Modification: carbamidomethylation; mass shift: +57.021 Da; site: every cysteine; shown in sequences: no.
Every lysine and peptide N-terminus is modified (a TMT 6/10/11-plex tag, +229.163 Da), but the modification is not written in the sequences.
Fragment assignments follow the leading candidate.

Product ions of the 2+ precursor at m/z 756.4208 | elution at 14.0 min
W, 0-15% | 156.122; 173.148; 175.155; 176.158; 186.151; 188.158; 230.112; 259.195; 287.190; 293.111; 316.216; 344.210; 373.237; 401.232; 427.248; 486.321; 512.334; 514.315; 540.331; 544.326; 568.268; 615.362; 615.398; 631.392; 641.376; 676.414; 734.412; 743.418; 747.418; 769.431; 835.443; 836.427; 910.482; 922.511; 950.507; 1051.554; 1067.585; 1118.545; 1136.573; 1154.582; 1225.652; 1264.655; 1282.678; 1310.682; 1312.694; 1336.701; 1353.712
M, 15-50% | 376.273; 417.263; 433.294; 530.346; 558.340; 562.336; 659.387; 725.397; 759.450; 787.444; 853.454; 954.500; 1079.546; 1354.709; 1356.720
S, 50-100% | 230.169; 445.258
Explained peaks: 376.273 (y1 +K), 433.294 (y2 +G), 562.336 (y3 +E), 725.397 (y4 +Y), 853.454 (y5 +Q), 954.500 (y6 +T), 1067.585 (y7 +L), 1225.652 (y9 +GT), 287.190 (b1 +G), 344.210 (b2 +G), 445.258 (b3 +T), 558.340 (b4 +L), 659.387 (b5 +T), 787.444 (b6 +Q), 950.507 (b7 +Y), 1079.546 (b8 +E), 1136.573 (b9 +G), 544.326 (y3-18), 835.443 (y5-18), 836.427 (y5-17), 427.248 (b3-18), 540.331 (b4-18), 641.376 (b5-18), 769.431 (b6-18), 259.195 (a1), 316.216 (a2), 417.263 (a3), 530.346 (a4), 631.392 (a5), 759.450 (a6), 922.511 (a7), 1051.554 (a8), 747.418 (prec-18(2+)), 230.112 (internal TQ), 293.111 (internal YE), 230.169 (tag ion)
Best match: GGTLTQYEGK
Estimated confidence: firm
Formula: C61[13C]8H112N14[15N]2O21
Theoretical neutral mass: 1510.8397 Da
Precursor mass error: -8.4 ppm
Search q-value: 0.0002
Precursor neutral mass: 1510.827 Da
Order not fixed by the main ion series: none

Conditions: Digestion was done with trypsin. Tandem mass spectra were obtained by HCD.